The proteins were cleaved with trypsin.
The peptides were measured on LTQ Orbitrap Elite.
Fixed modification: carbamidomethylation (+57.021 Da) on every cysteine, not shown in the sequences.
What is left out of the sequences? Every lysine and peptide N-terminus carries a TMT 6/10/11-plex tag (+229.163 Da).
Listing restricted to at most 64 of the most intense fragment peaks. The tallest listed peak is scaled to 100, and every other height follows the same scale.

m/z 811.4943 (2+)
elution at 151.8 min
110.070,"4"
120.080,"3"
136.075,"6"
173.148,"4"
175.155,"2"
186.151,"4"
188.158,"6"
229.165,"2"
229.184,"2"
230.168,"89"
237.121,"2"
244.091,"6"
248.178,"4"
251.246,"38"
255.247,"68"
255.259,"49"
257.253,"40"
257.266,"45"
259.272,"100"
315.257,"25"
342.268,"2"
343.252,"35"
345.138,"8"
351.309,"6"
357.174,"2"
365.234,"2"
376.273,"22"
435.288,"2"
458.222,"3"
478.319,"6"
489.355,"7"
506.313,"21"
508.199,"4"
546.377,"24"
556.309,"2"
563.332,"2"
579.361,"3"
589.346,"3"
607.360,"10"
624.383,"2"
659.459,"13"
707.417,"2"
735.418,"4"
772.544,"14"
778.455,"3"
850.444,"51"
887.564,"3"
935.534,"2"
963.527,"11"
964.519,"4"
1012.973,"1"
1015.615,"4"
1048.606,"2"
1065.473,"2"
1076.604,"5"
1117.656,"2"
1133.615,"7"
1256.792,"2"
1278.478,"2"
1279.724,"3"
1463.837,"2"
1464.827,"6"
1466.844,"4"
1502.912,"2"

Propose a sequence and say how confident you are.
LYTQDLLGLK
P(correct): 0.99

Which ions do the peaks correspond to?
imm Y = 136.075; cleaved tag = 230.168; a(1) = 315.257; b(1) = 343.252; int. TQD = 345.138; int. QDL = 357.174; y(1) = 376.273; int. TQDL = 458.222; a(2) = 478.319; y(2) = 489.355; b(2) = 506.313; int. YTQD = 508.199; y(3) = 546.377; a(3) = 579.361; b(3)-H2O = 589.346; b(3) = 607.360; y(4) = 659.459; b(4) = 735.418; y(5) = 772.544; b(5) = 850.444; y(6) = 887.564; a(6) = 935.534; b(6) = 963.527; b(7) = 1076.604